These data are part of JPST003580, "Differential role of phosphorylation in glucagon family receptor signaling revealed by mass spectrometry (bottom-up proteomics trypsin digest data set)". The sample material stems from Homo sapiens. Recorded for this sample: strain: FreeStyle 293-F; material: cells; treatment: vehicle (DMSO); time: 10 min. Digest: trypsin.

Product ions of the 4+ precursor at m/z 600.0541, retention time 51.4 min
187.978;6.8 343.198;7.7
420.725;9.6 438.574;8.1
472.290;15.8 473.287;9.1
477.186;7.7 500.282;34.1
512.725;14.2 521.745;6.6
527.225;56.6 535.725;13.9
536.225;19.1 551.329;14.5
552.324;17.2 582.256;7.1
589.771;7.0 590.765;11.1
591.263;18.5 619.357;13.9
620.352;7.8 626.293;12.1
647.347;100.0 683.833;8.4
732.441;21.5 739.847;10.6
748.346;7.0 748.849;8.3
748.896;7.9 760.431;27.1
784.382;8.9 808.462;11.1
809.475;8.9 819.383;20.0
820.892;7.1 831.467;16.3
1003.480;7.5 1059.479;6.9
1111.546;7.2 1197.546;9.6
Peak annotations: 527.225 (y4); 626.293 (y5); 1059.479 (y9); 683.833 (y12^2+); 748.346 (y13^2+); 819.383 (y15^2+); 500.282 (b4); 647.347 (b5); 760.431 (b6); 831.467 (b7); 748.896 (b14^2+); 589.771 (y10-18^2+); 739.847 (y13-17^2+); 619.357 (a5); 732.441 (a6); 748.849 (y13^2+ isotope)
Interpretation: RTELFIAAEGIHTGQFVYC[+57.0215]GK, probability 99%
Formula: C108H165N29O31S
Theoretical neutral mass: 2396.1947 Da
Explained intensity: 58%
Bonds covered: 10 of 20
Precursor neutral mass: 2396.187 Da
Order not fixed by the main ion series: R1-L4, G10-H12, T13-G14, Q15-F16, Y18-K21